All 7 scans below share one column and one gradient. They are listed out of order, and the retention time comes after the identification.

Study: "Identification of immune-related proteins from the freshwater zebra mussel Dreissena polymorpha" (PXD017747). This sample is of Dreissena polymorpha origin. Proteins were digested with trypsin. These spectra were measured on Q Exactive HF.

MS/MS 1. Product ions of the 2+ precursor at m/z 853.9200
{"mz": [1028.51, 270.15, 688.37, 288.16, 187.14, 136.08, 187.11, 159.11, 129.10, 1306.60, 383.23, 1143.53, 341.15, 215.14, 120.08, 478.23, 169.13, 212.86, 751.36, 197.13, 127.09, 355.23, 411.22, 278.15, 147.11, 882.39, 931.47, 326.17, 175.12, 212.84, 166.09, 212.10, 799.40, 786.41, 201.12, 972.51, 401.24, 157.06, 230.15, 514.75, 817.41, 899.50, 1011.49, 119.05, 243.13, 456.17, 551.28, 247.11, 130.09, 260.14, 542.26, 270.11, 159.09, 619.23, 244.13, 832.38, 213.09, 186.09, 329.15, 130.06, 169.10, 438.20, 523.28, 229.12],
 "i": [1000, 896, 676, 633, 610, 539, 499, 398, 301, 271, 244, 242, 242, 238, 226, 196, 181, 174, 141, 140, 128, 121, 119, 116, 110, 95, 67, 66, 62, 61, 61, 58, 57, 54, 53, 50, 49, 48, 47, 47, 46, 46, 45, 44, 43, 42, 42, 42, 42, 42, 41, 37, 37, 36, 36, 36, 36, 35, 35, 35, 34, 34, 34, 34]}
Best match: SVTIYDPNEPIAEMK, 99%
Peak labels: 147.11: y1; 278.15: y2; 478.23: y4; 688.37: y6; 817.41: y7; 931.47: y8; 1028.51: y9; 514.75: y9 2+; 1143.53: y10; 1306.60: y11; 187.11: b2; 288.16: b3; 401.24: b4; 129.10: y1-H2O; 130.09: y1-NH3; 260.14: y2-H2O; 799.40: y7-H2O; 1011.49: y9-NH3; 169.10: b2-H2O; 270.15: b3-H2O; 383.23: b4-H2O; 159.11: a2; 187.14: TI-CO internal; 197.13: TI-H2O internal; 201.12: VT internal; 212.10: PN internal; 213.09: DP internal; 215.14: TI internal; 341.15: PNE internal; 411.22: EPIA internal; 438.20: PNEP internal; 456.17: DPNE internal; 542.26: PIAEM internal; 551.28: PNEPI internal; 136.08: immonium Y
RT (min): 62.9

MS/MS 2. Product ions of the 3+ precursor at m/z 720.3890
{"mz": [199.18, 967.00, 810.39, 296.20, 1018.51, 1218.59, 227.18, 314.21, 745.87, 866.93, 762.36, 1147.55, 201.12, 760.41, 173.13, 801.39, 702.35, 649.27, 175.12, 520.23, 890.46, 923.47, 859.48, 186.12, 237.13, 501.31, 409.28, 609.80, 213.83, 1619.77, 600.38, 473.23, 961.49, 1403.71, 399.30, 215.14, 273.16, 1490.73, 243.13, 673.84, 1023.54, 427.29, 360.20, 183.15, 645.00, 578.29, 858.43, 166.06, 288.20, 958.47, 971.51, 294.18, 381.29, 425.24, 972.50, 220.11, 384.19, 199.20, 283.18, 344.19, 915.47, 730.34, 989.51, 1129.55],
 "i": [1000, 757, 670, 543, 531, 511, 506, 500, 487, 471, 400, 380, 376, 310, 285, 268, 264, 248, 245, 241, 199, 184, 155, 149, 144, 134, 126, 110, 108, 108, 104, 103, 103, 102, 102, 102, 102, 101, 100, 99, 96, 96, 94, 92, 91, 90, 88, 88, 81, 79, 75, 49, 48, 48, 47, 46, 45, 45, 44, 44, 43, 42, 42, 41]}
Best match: ILSLIESGKAEGAKLEC[Carbamidomethyl]GGAR, 99%
Peak labels: 175.12: y1; 360.20: y4; 520.23: y5; 649.27: y6; 762.36: y7; 890.46: y8; 961.49: y9; 1018.51: y10; 1147.55: y11; 1218.59: y12; 609.80: y12 2+; 673.84: y13 2+; 1403.71: y14; 702.35: y14 2+; 1490.73: y15; 745.87: y15 2+; 1619.77: y16; 810.39: y16 2+; 866.93: y17 2+; 923.47: y18 2+; 967.00: y19 2+; 645.00: y19 3+; 1023.54: y20 2+; 227.18: b2; 314.21: b3; 427.29: b4; 1129.55: y11-H2O; 801.39: y16-H2O 2+; 858.43: y17-NH3 2+; 958.47: y19-NH3 2+; 296.20: b3-H2O; 409.28: b4-H2O; 199.18: a2; 399.30: a4; 173.13: LS-CO internal; 186.12: GK internal; 201.12: LS internal; 215.14: IE-CO internal; 243.13: IE internal; 273.16: SGK internal; 344.19: SGKA internal
RT (min): 50.5

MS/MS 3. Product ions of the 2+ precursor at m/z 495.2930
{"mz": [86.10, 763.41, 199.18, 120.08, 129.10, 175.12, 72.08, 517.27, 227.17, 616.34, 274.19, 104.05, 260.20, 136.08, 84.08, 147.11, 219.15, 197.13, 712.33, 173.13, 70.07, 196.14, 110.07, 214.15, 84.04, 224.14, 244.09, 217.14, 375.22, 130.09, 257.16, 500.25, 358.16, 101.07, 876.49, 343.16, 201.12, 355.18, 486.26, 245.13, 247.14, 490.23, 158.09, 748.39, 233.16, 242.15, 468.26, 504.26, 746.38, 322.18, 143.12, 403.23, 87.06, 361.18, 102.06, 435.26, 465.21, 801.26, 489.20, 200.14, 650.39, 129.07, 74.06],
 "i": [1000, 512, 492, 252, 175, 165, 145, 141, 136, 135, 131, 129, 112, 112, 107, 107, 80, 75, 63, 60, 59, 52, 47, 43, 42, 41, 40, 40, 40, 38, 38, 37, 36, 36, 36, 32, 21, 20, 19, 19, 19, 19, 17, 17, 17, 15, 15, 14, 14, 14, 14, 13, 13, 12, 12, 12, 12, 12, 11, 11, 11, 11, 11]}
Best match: LIFVNEVR, 99%
Peak labels: 175.12: y1; 274.19: y2; 403.23: y3; 517.27: y4; 616.34: y5; 763.41: y6; 876.49: y7; 227.17: b2; 158.09: y1-NH3; 257.16: y2-NH3; 500.25: y4-NH3; 746.38: y6-NH3; 199.18: a2; 219.15: FV-CO internal; 244.09: NE internal; 247.14: FV internal; 343.16: VNE internal; 361.18: FVN internal; 490.23: FVNE internal; 72.08: immonium V; 84.04: immonium E-H2O; 86.10: immonium L/I; 87.06: immonium N; 102.06: immonium E; 120.08: immonium F
RT (min): 57.7

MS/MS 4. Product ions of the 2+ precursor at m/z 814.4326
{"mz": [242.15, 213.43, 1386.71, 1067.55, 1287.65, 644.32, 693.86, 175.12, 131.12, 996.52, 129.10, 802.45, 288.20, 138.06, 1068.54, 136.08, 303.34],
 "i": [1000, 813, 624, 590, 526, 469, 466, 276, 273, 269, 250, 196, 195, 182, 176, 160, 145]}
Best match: LQVGYAGHKQEELR, 99%
Peak labels: 175.12: y1; 288.20: y2; 802.45: y6; 996.52: y8; 1067.55: y9; 1287.65: y11; 644.32: y11 2+; 1386.71: y12; 693.86: y12 2+; 242.15: b2; 136.08: immonium Y
RT (min): 26.6

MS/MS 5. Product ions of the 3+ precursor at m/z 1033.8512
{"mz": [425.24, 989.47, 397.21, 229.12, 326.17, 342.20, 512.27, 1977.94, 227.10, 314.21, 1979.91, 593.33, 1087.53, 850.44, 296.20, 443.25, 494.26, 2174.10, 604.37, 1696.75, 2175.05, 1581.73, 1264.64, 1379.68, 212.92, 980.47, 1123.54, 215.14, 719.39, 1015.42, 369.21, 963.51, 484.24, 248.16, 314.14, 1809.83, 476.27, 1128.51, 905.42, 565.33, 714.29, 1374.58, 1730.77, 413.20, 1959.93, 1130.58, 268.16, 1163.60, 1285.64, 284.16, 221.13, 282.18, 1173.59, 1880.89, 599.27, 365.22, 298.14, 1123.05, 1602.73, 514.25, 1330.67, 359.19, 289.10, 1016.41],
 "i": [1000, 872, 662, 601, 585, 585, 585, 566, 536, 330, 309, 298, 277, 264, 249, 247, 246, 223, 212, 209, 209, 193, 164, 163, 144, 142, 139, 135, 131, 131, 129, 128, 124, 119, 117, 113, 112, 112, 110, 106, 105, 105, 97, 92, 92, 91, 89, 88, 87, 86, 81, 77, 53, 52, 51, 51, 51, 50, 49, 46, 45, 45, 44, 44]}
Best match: [Acetyl]-SVITSPEVAPVPAIDSDDTEAIMDKVETK, 99%
Peak labels: 248.16: y2; 476.27: y4; 604.37: y5; 719.39: y6; 850.44: y7; 963.51: y8; 1163.60: y10; 1264.64: y11; 1379.68: y12; 1581.73: y14; 1696.75: y15; 1809.83: y16; 905.42: y16 2+; 1880.89: y17; 1977.94: y18; 989.47: y18 2+; 1087.53: y20 2+; 1123.05: y21 2+; 1285.64: y24 2+; 229.12: b2; 342.20: b3; 443.25: b4; 359.19: y3-H2O; 1959.93: y18-H2O; 980.47: y18-H2O 2+; 425.24: b4-H2O; 512.27: b5-H2O; 314.21: a3; 215.14: IT internal; 227.10: PE internal; 268.16: VAP internal; 314.14: SPE internal; 326.17: PEV internal; 365.22: APVP internal; 397.21: PEVA internal; 413.20: SPEV internal; 484.24: PAIDS internal; 494.26: PEVAP internal; 593.33: PEVAPV internal; 599.27: PAIDSD internal
RT (min): 81.2

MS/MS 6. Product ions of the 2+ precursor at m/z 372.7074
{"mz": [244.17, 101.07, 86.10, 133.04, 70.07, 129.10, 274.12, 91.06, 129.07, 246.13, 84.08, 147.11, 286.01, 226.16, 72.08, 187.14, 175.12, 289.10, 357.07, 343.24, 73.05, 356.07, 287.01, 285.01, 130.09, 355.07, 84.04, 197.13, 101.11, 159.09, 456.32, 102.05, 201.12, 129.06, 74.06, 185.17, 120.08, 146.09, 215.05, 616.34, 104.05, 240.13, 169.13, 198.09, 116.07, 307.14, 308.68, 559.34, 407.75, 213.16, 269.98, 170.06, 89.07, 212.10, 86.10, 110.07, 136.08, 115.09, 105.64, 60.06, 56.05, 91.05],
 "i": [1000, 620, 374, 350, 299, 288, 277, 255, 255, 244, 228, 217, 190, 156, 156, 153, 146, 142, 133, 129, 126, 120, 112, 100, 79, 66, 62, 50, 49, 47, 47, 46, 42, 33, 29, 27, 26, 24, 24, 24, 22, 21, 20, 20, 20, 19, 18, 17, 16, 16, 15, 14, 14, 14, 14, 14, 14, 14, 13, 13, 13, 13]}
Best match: GAC[Carbamidomethyl]LVPK, 99%
Peak labels: 147.11: y1; 244.17: y2; 343.24: y3; 456.32: y4; 308.68: y5 2+; 129.07: b2; 289.10: b3; 129.10: y1-H2O; 130.09: y1-NH3; 226.16: y2-H2O; 101.07: a2; 169.13: VP-CO internal; 185.17: LV-CO internal; 197.13: VP internal; 213.16: LV internal; 246.13: C[Carbamidomethyl]L-CO internal; 274.12: C[Carbamidomethyl]L internal; 70.07: immonium P; 72.08: immonium V; 84.08: immonium K-NH3; 86.10: immonium L/I; 101.11: immonium K; 133.04: immonium C(cam)
RT (min): 26.6

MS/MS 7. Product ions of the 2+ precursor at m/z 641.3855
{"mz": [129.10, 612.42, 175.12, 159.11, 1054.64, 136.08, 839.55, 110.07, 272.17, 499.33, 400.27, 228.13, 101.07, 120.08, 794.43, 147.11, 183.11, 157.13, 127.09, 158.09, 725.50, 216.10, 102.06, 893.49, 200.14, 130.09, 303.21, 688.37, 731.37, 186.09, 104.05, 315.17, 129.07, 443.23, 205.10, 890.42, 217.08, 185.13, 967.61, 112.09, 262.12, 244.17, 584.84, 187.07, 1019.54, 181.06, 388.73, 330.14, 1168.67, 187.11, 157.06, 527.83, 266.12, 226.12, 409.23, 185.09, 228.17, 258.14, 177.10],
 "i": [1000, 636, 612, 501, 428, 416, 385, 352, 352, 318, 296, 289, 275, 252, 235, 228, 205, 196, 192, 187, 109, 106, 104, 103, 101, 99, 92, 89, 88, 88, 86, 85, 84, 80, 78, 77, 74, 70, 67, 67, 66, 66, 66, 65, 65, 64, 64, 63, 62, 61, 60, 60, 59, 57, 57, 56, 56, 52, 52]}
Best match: INSQNIIVKPR, 99%
Peak labels: 175.12: y1; 272.17: y2; 400.27: y3; 499.33: y4; 612.42: y5; 725.50: y6; 839.55: y7; 967.61: y8; 1054.64: y9; 527.83: y9 2+; 1168.67: y10; 584.84: y10 2+; 228.13: b2; 315.17: b3; 443.23: b4; 158.09: y1-NH3; 200.14: a2; 216.10: SQ internal; 228.17: VK internal; 330.14: NSQ internal; 101.07: immonium Q; 112.09: immonium R-NH3
RT (min): 31.5